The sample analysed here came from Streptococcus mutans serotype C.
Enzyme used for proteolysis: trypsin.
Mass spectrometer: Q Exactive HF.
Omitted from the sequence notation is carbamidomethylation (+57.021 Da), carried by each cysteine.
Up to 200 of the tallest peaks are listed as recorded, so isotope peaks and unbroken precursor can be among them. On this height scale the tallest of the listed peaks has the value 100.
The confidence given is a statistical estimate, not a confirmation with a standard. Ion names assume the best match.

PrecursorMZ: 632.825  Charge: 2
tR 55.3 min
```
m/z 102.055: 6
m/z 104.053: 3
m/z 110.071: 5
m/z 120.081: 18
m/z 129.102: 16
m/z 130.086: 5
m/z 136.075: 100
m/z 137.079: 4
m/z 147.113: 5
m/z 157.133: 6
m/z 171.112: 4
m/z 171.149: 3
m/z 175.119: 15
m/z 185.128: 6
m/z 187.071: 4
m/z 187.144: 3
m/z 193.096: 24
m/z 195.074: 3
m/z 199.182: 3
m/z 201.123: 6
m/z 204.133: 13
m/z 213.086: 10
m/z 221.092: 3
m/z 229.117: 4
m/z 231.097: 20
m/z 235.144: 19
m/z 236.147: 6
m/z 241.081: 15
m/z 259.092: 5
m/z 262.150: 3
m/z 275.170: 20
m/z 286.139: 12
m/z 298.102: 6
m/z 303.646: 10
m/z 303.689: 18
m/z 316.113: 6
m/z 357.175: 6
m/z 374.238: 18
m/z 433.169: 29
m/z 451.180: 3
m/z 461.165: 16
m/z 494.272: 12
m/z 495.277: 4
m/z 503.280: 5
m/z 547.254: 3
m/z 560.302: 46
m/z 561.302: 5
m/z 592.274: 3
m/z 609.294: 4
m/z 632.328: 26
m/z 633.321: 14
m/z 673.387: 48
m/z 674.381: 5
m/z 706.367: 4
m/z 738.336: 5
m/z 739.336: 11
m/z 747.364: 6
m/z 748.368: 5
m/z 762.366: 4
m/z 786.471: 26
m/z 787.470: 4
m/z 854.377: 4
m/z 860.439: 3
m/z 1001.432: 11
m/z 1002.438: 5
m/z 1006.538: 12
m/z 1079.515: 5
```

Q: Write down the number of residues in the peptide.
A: The peptide is 12 residues long.

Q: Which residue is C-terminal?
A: Lysine, i.e. K.

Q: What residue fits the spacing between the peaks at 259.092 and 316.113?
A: A residue mass of 57.021, that of glycine (G), matches the observed gap of 57.021.

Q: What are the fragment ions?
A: 147.11 y1, 204.13 y2, 275.17 y3, 374.24 y4, 503.28 y5, 560.30 y6, 673.39 y7, 786.47 y8, 259.09 b2, 316.11 b3, 762.37 b7, 129.10 y1-H2O, 130.09 y1-NH3, 241.08 b2-H2O, 298.10 b3-H2O, 461.17 b4-H2O, 102.06 a1, 231.10 a2, 171.11 int IG, 187.07 int EG, 193.10 int GY-CO, 201.12 int EV-CO, 221.09 int GY, 229.12 int EV, 286.14 int GEV, 357.18 int GEVA, 136.08 immonium Y, 137.08 immonium Y iso1, 561.30 y6 iso1, 787.47 y8 iso1

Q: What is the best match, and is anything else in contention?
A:
  EEGYIIGEVAGK - confident

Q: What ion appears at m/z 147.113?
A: The annotation at m/z 147.113 is y1, which stands for the last residue (K), charge 1+.